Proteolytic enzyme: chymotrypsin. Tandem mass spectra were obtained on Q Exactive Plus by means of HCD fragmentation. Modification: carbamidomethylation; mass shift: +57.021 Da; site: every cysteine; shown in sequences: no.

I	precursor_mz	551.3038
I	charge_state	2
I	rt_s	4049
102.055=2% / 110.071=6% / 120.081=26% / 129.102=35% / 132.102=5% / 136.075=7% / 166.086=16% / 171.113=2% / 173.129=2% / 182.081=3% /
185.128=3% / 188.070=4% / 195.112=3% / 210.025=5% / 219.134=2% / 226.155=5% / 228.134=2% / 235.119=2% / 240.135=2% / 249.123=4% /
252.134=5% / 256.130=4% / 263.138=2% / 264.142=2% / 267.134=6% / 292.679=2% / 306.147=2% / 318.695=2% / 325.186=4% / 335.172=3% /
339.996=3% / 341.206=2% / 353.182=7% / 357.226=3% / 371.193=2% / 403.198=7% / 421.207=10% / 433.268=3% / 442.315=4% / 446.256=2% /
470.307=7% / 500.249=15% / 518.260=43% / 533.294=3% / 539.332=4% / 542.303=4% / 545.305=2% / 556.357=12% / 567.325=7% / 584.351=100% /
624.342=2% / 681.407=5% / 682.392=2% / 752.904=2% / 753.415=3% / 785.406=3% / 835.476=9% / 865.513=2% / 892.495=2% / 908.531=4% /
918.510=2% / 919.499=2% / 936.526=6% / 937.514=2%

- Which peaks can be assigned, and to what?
  y1 (166.086), y2 (267.134), y4 (421.207), y5 (518.260), b3 (357.226), b4 (470.307), b5 (584.351), b5²⁺ (292.679), b6 (681.407), b6²⁺ (341.206), b8 (835.476), b9 (936.526), y2-H2O (249.123), y3-H2O (306.147), y4-H2O (403.198), y5-H2O (500.249), b5-NH3 (567.325), b9-H2O (918.510), b9-NH3 (919.499), a4 (442.315), a5 (556.357), a9 (908.531), parent-H2O²⁺ (542.303), int. PP (195.112), int. LN (228.134), int. PPG (252.134), int. PGT (256.130), int. LNP (325.186), int. PPGT (353.182), imm(F) (120.081)

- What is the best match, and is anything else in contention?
    RVTLNPPGTF - confident

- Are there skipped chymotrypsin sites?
  The number of missed sites is 1: after L4.

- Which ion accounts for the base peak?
  Ion b5 is the peak at m/z 584.351: the first 5 residues (RVTLN), charge 1+.

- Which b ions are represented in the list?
  b3, b4, b5, b6, b8 and b9.

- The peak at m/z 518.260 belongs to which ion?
  The ion y5 accounts for m/z 518.260: the last 5 residues (PPGTF), charge 1+.